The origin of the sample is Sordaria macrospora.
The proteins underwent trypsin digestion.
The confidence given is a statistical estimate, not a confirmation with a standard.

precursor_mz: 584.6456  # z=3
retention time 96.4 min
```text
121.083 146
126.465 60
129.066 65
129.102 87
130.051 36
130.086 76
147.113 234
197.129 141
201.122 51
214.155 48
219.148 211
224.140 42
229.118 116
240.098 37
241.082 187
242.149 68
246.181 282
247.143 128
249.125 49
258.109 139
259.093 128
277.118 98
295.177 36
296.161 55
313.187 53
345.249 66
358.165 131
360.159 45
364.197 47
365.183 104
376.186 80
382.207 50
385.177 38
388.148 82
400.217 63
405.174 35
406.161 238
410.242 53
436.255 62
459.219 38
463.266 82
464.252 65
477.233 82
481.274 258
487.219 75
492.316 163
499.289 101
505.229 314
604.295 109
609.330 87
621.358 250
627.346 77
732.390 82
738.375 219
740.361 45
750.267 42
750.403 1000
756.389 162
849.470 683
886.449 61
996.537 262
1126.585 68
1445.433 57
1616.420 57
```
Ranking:
- QLASVQEFVEEFVVK 99%
Mods: none
Chemical formula: C81H126N18O25
Calculated mass: 1750.9142 Da
Precursor mass error: +0.5 ppm
Share of listed intensity explained: 79%
Cleavages seen: 13 of 14
Organism: Sordaria macrospora
Peak annotations: 750.40 (y6), 849.47 (y7), 505.23 (int(EFVE)), 246.18 (y2), 996.54 (y8), 481.27 (b5-H2O), 621.36 (y5), 406.16 (int(EEF)), 147.11 (y1), 738.38 (b7-H2O), 219.15 (int(FV-CO)), 241.08 (int(EE-H2O)), 492.32 (y4), 756.39 (b7), 258.11 (int(QE)), 247.14 (int(FV)), 259.09 (int(EE)), 229.12 (int(VE)), 499.29 (b5), 277.12 (int(EF)), 129.10 (y1-H2O), 609.33 (b6-H2O), 732.39 (y6-H2O), 388.15 (int(EEF-H2O)), 376.19 (int(EFV)), 627.35 (b6), 130.09 (y1-NH3), 242.15 (b2), 345.25 (y3), 400.22 (b4), 296.16 (b3-NH3), 313.19 (b3), 201.12 (int(VE-CO)), 382.21 (b4-H2O), 249.13 (int(EF-CO)), 214.16 (a2), 224.14 (b2-H2O), 240.10 (int(QE-H2O)), 295.18 (b3-H2O), 405.17 (int(QEF))